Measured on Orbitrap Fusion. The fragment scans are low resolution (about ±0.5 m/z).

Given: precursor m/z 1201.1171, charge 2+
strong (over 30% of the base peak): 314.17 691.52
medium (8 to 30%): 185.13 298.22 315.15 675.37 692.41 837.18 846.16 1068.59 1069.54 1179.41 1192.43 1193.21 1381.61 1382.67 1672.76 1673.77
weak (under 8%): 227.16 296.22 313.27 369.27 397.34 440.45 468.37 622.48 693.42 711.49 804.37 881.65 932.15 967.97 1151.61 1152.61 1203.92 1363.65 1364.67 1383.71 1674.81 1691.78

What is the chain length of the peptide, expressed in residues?
The peptide has 22 residues.

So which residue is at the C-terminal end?
Residue: arginine (R).

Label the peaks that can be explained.
* 185.13 = y1
* 314.17 = y2
* 675.37 = y5
* 804.37 = y6
* 1381.61 = y11
* 691.52 = y11++
* 846.16 = y14++
* 881.65 = y15++
* 932.15 = y16++
* 227.16 = b2
* 298.22 = b3
* 397.34 = b4
* 468.37 = b5
* 711.49 = b8
* 296.22 = y2-H2O
* 1363.65 = y11-H2O
* 1672.76 = y14-H2O
* 837.18 = y14-H2O++
* 622.48 = b7-H2O
* 369.27 = a4
* 440.45 = a5
* 1192.43 = parent-H2O++
* 1382.67 = y11 iso1

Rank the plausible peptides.
#1 LLAVAATAPPDAPNR(+10)EEVFDER(+10)	99%

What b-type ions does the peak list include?
b2, b3, b4, b5 and b8.

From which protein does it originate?
Vinculin (VCL, P18206), residues 608 to 629.

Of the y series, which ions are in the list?
y1, y2, y5, y6, y11, y14, y15 and y16.

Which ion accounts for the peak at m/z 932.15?
m/z 932.15: y16++, the last 16 residues (TAPPDAPNREEVFDER), charge 2+.